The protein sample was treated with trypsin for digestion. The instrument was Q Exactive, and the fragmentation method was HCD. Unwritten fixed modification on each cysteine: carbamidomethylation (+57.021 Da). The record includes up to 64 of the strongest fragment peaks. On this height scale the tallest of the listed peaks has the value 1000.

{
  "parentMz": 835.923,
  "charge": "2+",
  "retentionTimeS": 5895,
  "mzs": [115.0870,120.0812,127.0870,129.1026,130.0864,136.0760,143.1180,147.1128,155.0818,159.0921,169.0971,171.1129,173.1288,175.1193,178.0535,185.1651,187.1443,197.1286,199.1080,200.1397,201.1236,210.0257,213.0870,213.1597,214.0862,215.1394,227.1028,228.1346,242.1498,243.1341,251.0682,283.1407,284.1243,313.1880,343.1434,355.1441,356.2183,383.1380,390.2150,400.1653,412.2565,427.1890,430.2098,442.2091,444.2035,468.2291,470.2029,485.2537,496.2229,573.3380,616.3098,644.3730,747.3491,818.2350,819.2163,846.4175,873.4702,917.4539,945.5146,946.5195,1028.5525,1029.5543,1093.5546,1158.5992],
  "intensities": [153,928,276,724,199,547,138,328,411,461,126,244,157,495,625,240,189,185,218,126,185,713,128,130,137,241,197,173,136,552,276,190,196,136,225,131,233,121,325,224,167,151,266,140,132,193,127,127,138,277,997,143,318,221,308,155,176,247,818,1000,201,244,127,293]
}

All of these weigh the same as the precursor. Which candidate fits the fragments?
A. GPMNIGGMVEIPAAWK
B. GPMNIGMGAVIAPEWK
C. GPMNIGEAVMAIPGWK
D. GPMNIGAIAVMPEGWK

D, that is, GPMNIGAIAVMPEGWK.

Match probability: 99%
Interpreted peaks: y1 147.11; y3 390.22; y5 616.31; y6 747.35; y7 846.42; y8 917.45; y11 1158.60; b2 155.08; b4 400.17; y1-H2O 129.10; y1-NH3 130.09; b4-NH3 383.14; b5-NH3 496.22; a2 127.09; int(IGA) 242.15; int(PEG) 284.12; int(GAIA) 313.19; int(PMN) 343.14; int(PEGW) 470.20; imm(W) 159.09